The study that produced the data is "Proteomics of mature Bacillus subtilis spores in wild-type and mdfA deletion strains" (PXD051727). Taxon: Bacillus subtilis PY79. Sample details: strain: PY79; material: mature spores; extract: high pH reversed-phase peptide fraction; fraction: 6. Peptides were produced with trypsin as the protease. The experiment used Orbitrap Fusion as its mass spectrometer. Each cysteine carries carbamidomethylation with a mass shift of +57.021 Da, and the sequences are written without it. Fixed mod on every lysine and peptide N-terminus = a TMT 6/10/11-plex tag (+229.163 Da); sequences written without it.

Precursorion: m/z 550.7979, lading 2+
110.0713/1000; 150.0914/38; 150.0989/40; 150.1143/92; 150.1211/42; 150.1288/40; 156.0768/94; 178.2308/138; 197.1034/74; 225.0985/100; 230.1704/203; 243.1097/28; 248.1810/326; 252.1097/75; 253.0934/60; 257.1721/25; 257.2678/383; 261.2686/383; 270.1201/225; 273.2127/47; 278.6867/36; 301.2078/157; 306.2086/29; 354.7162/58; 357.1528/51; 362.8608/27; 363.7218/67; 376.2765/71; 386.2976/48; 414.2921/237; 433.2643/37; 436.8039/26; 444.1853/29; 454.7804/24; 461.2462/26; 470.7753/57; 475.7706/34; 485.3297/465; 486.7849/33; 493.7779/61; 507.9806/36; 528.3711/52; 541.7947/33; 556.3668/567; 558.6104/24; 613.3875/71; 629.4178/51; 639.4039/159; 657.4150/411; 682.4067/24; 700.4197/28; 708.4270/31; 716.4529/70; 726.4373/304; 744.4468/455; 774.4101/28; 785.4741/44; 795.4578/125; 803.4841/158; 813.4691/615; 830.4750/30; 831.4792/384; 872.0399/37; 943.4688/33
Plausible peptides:
1. ALAATSSHN [99%]
Formula: C43[13C]4H78N13[15N]O16 | Intensity explained: 69% | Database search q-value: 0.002 | Protein's organism: Bacillus subtilis | Observed mass: 1099.581 Da | Termini: one end was not made by the enzyme
What each peak is:
110.0713/1000 imm H; 150.0914/38 unknown; 150.0989/40 unknown; 150.1143/92 unknown; 150.1211/42 unknown; 150.1288/40 unknown; 156.0768/94 unknown; 178.2308/138 unknown; 197.1034/74 internal SH-CO; 225.0985/100 internal SH; 230.1704/203 cleaved tag; 243.1097/28 unknown; 248.1810/326 unknown; 252.1097/75 y2-H2O; 253.0934/60 y2-NH3; 257.1721/25 unknown; 257.2678/383 unknown; 261.2686/383 unknown; 270.1201/225 y2; 273.2127/47 a1; 278.6867/36 unknown; 301.2078/157 b1; 306.2086/29 unknown; 354.7162/58 unknown; 357.1528/51 y3; 362.8608/27 unknown; 363.7218/67 unknown; 376.2765/71 unknown; 386.2976/48 a2; 414.2921/237 b2; 433.2643/37 unknown; 436.8039/26 unknown; 444.1853/29 y4; 454.7804/24 unknown; 461.2462/26 unknown; 470.7753/57 unknown; 475.7706/34 b8-H2O++; 485.3297/465 b3; 486.7849/33 unknown; 493.7779/61 unknown; 507.9806/36 unknown; 528.3711/52 a4; 541.7947/33 parent-H2O++; 556.3668/567 b4; 558.6104/24 unknown; 613.3875/71 unknown; 629.4178/51 a5; 639.4039/159 b5-H2O; 657.4150/411 b5; 682.4067/24 unknown; 700.4197/28 unknown; 708.4270/31 unknown; 716.4529/70 a6; 726.4373/304 b6-H2O; 744.4468/455 b6; 774.4101/28 unknown; 785.4741/44 unknown; 795.4578/125 unknown; 803.4841/158 a7; 813.4691/615 b7-H2O; 830.4750/30 unknown; 831.4792/384 b7; 872.0399/37 unknown; 943.4688/33 unknown